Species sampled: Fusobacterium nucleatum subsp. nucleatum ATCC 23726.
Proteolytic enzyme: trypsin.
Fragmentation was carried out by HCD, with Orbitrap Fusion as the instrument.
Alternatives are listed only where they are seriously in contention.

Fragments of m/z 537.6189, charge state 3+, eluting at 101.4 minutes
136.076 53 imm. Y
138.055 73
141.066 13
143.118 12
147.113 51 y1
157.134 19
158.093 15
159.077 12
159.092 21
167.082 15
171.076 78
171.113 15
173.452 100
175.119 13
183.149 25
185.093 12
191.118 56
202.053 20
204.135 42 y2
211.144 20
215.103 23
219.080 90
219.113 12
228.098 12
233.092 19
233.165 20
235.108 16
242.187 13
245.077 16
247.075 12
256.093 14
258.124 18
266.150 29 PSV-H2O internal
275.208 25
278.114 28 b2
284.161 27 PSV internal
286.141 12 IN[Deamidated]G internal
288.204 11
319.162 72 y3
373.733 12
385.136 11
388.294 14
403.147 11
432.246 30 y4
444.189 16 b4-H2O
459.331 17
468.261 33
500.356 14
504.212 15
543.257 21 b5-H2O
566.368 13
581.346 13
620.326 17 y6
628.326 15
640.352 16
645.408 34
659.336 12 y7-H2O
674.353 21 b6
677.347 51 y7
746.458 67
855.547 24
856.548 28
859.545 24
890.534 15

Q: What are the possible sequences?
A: YNPSVIFLGSTIN[Deamidated]GK, good, 85%; else YNPSVIFLGSTLN[Deamidated]GK, speculative, 15%
Mass alone cannot separate the I and L versions.